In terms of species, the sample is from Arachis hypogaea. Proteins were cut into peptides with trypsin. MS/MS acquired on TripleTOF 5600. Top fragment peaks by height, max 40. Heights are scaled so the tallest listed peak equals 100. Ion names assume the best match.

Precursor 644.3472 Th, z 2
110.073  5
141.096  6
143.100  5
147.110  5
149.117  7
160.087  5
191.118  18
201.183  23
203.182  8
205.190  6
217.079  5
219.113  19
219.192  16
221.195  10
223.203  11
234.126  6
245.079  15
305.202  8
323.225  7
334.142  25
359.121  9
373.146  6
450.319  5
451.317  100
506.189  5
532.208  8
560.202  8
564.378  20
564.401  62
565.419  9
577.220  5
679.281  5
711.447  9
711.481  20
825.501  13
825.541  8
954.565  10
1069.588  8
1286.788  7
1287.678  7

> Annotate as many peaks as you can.
451.317 y1 +K[+304.2054]; 564.401 y2 +I; 711.481 y3 +F; 825.501 y4 +N; 954.565 y5 +E; 1069.588 y6 +D; 219.113 b2 +FA; 334.142 b3 +D; 577.220 b5 +EN; 560.202 b5-NH3; 191.118 a2; 359.121 int(DEN); 506.189 int(DENF)

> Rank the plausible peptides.
FADENFIK[+304.2054] (prob. 99%)

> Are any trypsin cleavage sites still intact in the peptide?
There are none.

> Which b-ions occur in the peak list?
b2, b3 and b5.

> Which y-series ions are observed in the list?
y1, y2, y3, y4, y5 and y6.

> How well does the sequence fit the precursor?
The deviation from the calculated m/z of 644.3480 is -1.2 ppm.